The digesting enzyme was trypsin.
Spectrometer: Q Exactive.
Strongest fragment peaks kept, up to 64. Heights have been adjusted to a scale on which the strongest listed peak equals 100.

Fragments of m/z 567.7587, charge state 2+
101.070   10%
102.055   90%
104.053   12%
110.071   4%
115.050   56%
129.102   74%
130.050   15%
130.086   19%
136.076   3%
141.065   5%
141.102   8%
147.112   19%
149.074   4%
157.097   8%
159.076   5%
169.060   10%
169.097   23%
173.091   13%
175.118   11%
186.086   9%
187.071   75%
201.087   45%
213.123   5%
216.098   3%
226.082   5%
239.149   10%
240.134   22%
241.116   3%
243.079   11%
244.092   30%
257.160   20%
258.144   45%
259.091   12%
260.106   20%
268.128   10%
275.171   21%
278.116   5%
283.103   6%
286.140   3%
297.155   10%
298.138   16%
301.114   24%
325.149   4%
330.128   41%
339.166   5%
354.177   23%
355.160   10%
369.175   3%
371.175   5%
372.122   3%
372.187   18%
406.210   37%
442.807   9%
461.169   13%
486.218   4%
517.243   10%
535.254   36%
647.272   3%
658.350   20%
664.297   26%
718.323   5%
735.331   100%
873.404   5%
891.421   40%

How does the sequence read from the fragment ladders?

Precursor at m/z 567.7587 and 2+, hence neutral mass 1133.503 Da.

y ions read from the C-terminal end; the starting point is water plus a proton (19.018):
y1 147.112: +128.094 = K
y2 275.171: +128.059 = Q
y3 406.210: +131.039 = M
y4 535.254: +129.044 = E
y5 664.297: +129.043 = E
y6 735.331: +71.034 = A
y? 891.421: +156.090 = a gap that could be R, or G + V
End of the y ladder to MH+: 243.09 = a gap that could be D + Q, or E + N, or G + W

Beginning at a proton (1.007), read the b ions from the N-terminus:
b? 115.050: +114.043 = maybe N, or G + G
b? 244.092: +129.042 = E
b? 301.114: +57.022 = G

Joining the ladders at b 301.114 and y 735.331: 99.07 = V

So far the sequence reads <114.043>EGVAEEMQK, with masses in place of the unread parts.

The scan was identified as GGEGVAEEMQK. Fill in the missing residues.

GG accounts for the 114.043 gap (calc. 114.043).
The whole peptide comes to 1133.502 Da, against 1133.503 measured.

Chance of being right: 99%
Annotation: immonium Q (101.070) | immonium E (102.055) | immonium M (104.053) | b2 (115.050) | y1-H2O (129.102) | y1-NH3 (130.086) | y1 (147.112) | internal GV (157.097) | internal GE-CO (159.076) | internal GE-H2O (169.060) | internal AE-CO (173.091) | internal GE (187.071) | internal AE (201.087) | a3 (216.098) | b3-H2O (226.082) | b3 (244.092) | y2-H2O (257.160) | y2-NH3 (258.144) | internal EE (259.091) | internal MQ (260.106) | internal EGV-H2O (268.128) | y2 (275.171) | b4-H2O (283.103) | internal EGV (286.140) | b4 (301.114) | internal AEE (330.128) | y3 (406.210) | internal AEEM (461.169) | y4-H2O (517.243) | y4 (535.254) | y5-NH3 (647.272) | y5 (664.297) | y6 (735.331) | y8-H2O (873.404) | y8 (891.421)